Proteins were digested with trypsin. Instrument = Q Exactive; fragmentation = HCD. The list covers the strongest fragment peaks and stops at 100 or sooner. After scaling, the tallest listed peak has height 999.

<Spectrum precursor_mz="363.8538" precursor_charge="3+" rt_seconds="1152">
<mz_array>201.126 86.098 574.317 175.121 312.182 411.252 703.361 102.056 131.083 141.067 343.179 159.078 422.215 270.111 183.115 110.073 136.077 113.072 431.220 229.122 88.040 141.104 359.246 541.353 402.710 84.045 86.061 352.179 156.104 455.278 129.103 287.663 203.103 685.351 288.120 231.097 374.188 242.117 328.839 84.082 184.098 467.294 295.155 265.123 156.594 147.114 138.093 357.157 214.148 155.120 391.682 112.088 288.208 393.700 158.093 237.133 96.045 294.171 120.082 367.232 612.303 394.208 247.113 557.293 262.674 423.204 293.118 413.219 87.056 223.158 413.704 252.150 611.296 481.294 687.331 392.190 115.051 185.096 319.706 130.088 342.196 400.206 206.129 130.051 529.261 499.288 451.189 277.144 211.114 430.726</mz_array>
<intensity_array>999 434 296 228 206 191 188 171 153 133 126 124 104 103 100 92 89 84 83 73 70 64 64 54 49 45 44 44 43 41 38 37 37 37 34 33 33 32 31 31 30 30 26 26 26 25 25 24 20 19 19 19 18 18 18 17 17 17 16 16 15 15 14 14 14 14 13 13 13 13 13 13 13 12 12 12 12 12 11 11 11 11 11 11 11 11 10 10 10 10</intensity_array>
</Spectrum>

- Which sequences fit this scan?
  {"DLGTEYVHR": "secure"}

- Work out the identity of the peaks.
  imm(E-H2O) = 84.045, imm(L/I) = 86.098, a1 = 88.040, imm(E) = 102.056, imm(H) = 110.073, imm(R-NH3) = 112.088, internal GT-CO = 131.083, imm(Y) = 136.077, internal GT-H2O = 141.067, y2 2+ = 156.594, y1-NH3 = 158.093, internal GT = 159.078, y1 = 175.121, a2 = 201.126, y3 2+ = 206.129, b2 = 229.122, internal EY-CO = 265.123, y4 2+ = 287.663, internal EY = 293.118, y2-H2O = 294.171, y2-NH3 = 295.155, y2 = 312.182, y5-H2O 2+ = 343.179, y6-H2O 2+ = 393.700, internal YVH = 400.206, y6 2+ = 402.710, y3 = 411.252, y7-H2O 2+ = 422.215, y7 2+ = 431.220, internal GTEY = 451.189, y4-NH3 = 557.293, y4 = 574.317, y5-H2O = 685.351, y5 = 703.361

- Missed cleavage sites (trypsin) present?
  None.

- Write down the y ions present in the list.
  y1, y2, y3, y4, y5, y6 and y7.